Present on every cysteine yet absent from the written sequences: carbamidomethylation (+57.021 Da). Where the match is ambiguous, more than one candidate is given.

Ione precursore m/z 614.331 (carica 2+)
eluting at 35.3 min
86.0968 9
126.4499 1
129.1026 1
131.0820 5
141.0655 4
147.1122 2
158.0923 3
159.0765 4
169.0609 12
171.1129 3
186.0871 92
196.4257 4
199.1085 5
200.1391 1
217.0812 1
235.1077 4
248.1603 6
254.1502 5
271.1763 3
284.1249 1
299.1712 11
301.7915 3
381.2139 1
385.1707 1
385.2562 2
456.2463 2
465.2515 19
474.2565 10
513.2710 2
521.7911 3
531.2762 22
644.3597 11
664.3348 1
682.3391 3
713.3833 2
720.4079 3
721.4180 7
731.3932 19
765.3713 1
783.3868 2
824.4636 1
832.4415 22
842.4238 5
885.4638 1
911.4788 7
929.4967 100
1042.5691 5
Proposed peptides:
#1 ANLPTSLGPETK [very high, 99%]
PTMs: none
Molecular formula: C53H90N14O19
Explained intensity: 86%
Cleavages seen: 9 of 11
Precursor neutral mass: 1226.647 Da
Order not fixed by the main ion series: A1-N2, P9-E10
Interpreted peaks:
immonium L/I: 86.0968
y1-H2O: 129.1026
y1: 147.1122
a2: 158.0923
b2-NH3: 169.0609
LG internal: 171.1129
b2: 186.0871
PT internal: 199.1085
y2: 248.1603
a3: 271.1763
GPE internal: 284.1249
b3: 299.1712
GPET internal: 385.1707
y4-H2O: 456.2463
y9++: 465.2515
y4: 474.2565
y5-H2O: 513.2710
y10++: 521.7911
y5: 531.2762
y6: 644.3597
y7-H2O: 713.3833
y7: 731.3932
y8: 832.4415
y9-H2O: 911.4788
y9: 929.4967
y10: 1042.5691

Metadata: Organism(s): Sordaria macrospora. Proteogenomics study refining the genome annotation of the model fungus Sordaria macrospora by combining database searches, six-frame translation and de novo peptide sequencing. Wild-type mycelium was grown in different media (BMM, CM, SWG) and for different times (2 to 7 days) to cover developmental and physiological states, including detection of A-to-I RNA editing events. Sample conditions: strain: R19027 (wild type); genotype: wild type; genome: PRJNA391581; material: mycelium; time: 7 days; medium: BMM liquid medium; method: trypsin digestion, pH 8. Digestion: trypsin.